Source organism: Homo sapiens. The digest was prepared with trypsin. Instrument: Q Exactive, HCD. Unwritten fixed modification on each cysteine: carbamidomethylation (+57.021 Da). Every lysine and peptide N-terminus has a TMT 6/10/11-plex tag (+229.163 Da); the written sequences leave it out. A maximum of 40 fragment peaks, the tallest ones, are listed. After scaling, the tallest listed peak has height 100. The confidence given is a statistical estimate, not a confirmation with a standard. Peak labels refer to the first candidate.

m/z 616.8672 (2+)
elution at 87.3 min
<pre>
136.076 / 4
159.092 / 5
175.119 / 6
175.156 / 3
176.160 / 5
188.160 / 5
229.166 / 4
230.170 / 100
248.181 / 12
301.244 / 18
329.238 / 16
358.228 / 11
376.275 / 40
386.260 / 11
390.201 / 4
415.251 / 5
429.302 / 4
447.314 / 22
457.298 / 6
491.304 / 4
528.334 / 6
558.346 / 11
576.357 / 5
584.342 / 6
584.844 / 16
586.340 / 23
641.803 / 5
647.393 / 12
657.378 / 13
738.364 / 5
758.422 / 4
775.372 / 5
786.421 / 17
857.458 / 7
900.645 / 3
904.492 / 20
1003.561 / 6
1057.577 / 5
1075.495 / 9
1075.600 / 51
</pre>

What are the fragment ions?
376.275 is y1 +K, 447.314 is y2 +A, 576.357 is y3 +E, 647.393 is y4 +A, 904.492 is y7 +GAE, 329.238 is b1 +V, 386.260 is b2 +G, 457.298 is b3 +A, 586.340 is b4 +E, 657.378 is b5 +A, 786.421 is b6 +E, 857.458 is b7 +A, 558.346 is y3-H2O, 758.422 is y5-H2O, 301.244 is a1, 429.302 is a3, 230.170 is whole tag

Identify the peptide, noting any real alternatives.
VGAEAEAK
ID confidence: firm

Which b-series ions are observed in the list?
b1, b2, b3, b4, b5, b6 and b7.

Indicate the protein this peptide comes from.
Periaxin (PRX, Q9BXM0), residues 971 to 978.

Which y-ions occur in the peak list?
y1, y2, y3, y4 and y7.